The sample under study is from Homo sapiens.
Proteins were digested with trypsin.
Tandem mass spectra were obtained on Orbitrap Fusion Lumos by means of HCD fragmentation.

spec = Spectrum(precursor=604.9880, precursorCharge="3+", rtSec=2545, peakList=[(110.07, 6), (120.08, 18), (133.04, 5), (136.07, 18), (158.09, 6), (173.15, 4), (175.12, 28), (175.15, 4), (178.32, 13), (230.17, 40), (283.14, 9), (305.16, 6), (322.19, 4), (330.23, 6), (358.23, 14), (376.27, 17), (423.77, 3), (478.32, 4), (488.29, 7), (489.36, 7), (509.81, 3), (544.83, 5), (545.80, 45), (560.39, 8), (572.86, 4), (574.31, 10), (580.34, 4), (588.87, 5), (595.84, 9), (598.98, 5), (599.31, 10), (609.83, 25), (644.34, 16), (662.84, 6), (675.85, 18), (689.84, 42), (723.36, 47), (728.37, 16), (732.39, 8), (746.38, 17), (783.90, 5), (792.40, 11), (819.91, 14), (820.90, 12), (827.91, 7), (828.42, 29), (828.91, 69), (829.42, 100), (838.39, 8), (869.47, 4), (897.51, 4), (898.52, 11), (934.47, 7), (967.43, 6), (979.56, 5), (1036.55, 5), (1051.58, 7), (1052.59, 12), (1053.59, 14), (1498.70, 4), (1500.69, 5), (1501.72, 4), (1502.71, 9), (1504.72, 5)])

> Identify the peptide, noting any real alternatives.
[TMT6plex]-QMK[TMT6plex]EDGAC[Carbamidomethyl]LFR
Confidence: 99%

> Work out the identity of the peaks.
723.36 y6; 545.80 b5²⁺; 689.84 b8²⁺; 230.17 whole tag; 175.12 y1; 609.83 b7²⁺; 120.08 F immonium; 746.38 b9²⁺; 728.37 y10²⁺; 358.23 b1; 819.91 b10²⁺; 574.31 b6²⁺; 599.31 p-NH3³⁺; 838.39 y7; 488.29 b4²⁺; 967.43 y8; 158.09 y1-NH3; 662.84 y9²⁺; 330.23 a1; 305.16 y2-NH3; 598.98 p-H2O³⁺; 133.04 C(cam) immonium; 322.19 y2; 423.77 b3²⁺

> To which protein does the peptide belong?
OTU domain-containing protein 5 (OTUD5, Q96G74), residues 217 to 227.

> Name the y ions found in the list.
y1, y2, y6, y7, y8, y9 and y10.

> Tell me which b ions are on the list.
b1, b3, b4, b5, b6, b7, b8, b9 and b10.